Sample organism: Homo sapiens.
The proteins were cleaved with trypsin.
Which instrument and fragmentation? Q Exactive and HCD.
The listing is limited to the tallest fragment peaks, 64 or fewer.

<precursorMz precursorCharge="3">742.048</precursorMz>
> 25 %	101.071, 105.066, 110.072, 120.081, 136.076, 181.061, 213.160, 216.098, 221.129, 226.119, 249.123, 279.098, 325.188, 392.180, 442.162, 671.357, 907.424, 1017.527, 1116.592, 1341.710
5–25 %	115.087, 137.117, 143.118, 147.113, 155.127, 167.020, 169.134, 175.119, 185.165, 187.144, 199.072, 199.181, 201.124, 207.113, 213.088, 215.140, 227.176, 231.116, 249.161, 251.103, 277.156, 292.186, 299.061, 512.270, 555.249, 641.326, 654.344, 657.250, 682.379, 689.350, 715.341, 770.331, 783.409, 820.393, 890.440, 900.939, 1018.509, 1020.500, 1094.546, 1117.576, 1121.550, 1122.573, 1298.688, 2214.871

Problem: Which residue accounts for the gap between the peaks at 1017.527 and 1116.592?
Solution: The distance between the peaks is 99.065, which fits the residue mass of valine (V), 99.068.

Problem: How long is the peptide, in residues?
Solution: The peptide is 19 residues long.

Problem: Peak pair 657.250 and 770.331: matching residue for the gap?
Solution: They sit 113.081 apart, and that matches leucine or isoleucine (L/I) (residue mass 113.084).

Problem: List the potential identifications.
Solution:
- SQYDYILPQVSFTAVGYHK(+8.01)	secure, 99%

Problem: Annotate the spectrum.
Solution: immonium Q 101.071; immonium H 110.072; immonium F 120.081; immonium Y 136.076; y1-18 137.117; y1 155.127; b2-17 199.072; b2 216.098; y2 292.186; internal PQV 325.188; internal DYI 392.180; internal YDY 442.162; y4 512.270; internal YDYI 555.249; b5 657.250; y12^2 671.357; y6 682.379; b6 770.331; y9 1017.527; y10 1116.592; y12 1341.710

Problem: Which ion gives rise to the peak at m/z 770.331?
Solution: For m/z 770.331, the assignment is b6: the first 6 residues (SQYDYI), charge 1+.

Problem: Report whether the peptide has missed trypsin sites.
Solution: Missed cleavages: none.

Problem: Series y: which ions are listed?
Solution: y1, y2, y4, y6, y9, y10 and y12.